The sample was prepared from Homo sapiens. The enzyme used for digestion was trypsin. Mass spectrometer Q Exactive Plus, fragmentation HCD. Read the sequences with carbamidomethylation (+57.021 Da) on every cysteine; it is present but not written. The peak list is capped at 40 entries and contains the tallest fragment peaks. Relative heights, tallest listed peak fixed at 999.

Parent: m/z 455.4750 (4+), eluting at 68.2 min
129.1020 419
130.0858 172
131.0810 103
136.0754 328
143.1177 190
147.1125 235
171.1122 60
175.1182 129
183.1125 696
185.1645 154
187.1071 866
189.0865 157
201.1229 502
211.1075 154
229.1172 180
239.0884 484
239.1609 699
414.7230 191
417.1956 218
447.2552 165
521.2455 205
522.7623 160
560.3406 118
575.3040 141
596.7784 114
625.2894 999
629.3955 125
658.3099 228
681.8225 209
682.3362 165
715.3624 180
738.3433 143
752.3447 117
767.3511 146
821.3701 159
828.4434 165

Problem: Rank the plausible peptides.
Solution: EVEVIGGADKYHSVCR [high, 99%]

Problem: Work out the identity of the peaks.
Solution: 175.1182 (y(1)) | 521.2455 (y(4)) | 658.3099 (y(5)) | 821.3701 (y(6)) | 596.7784 (y(10)++) | 625.2894 (y(11)++) | 417.1956 (y(11)+++) | 229.1172 (b(2)) | 211.1075 (b(2)-H2O) | 201.1229 (a(2)) | 136.0754 (imm Y)

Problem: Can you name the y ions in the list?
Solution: y1, y4, y5, y6, y10 and y11.

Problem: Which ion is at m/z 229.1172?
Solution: m/z 229.1172 is identified as b(2), representing the first 2 residues (EV), charge 1+.

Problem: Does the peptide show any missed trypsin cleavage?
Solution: 1 missed: after K10.